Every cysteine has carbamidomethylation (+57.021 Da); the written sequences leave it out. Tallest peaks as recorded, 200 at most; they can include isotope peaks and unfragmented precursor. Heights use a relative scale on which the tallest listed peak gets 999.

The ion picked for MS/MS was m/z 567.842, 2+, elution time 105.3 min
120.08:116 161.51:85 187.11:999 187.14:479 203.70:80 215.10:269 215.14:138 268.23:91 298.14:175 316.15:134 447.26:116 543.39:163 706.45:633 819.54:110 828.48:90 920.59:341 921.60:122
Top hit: DVTIYAIVLK
Confidence: 90%
Calculated monoisotopic mass: 1133.6696 Da; Bond coverage: 4 of 9; Source protein: Putative alpha-L-fucosidase (RvY_02084-1, A0A1D1UT51); Position in protein: 390-399; Species: Ramazzottius varieornatus; Neutral mass: 1133.669 Da
Peak annotations: y5 = 543.39; y6 = 706.45; y7 = 819.54; y8 = 920.59; b2 = 215.10; b3 = 316.15; b3-H2O = 298.14; a2 = 187.11; int(TI-CO) = 187.14; int(TI) = 215.14; int(YAIV) = 447.26

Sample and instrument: Species listed for the study: Ramazzottius varieornatus and Hypsibius exemplaris. Sample details: material: storage cells; treatment: starved 48 h. Peptides were generated by digestion with trypsin. Fragmentation: HCD; instrument: Orbitrap Exploris 480.